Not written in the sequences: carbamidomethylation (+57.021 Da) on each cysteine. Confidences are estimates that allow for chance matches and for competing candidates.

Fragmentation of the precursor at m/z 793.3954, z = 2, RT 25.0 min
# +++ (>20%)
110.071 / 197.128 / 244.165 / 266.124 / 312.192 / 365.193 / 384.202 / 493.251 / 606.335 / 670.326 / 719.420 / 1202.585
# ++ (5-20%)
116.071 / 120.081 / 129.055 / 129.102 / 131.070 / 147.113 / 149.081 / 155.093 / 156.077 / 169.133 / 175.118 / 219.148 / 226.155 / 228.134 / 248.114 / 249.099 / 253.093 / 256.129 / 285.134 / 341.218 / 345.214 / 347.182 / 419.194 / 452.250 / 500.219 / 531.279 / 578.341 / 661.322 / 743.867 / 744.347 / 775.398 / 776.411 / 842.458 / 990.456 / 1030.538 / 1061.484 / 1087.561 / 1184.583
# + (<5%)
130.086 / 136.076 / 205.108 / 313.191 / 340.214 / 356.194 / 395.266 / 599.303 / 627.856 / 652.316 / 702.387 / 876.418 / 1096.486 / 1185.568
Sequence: VFHN[Deamidated]GSTPTLGETPK
Confidence: high
Not ruled out: none
PTMs: deamidation on N4
Theoretical neutral mass: 1584.7784 Da
Backbone bonds with an ion: 10 of 14
Neutral mass: 1584.776 Da
Identified fragments:
110.071  Imm-H
244.165  y2
384.202  b3
1202.585  y12
670.326  y13^2
312.192  internal-PTL
253.093  internal-HN[Deamidated]
129.102  y1-18
661.322  y13-18^2
842.458  y8
1087.561  y11
285.134  internal-FH
147.113  y1
531.279  y5
120.081  Imm-F
345.214  y3
219.148  a2
226.155  y2-18
1030.538  y10
743.867  y14^2
1184.583  y12-18
130.086  y1-17
599.303  internal-PTLGET
1185.568  y12-17

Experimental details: The sample was sourced from Homo sapiens. Conditions of this sample: run type: fraction series; strain: MHCC97H; material: cells; health: hepatocellular carcinoma; method: Q Exactive, data-dependent LC-MS/MS. Frag. method: HCD.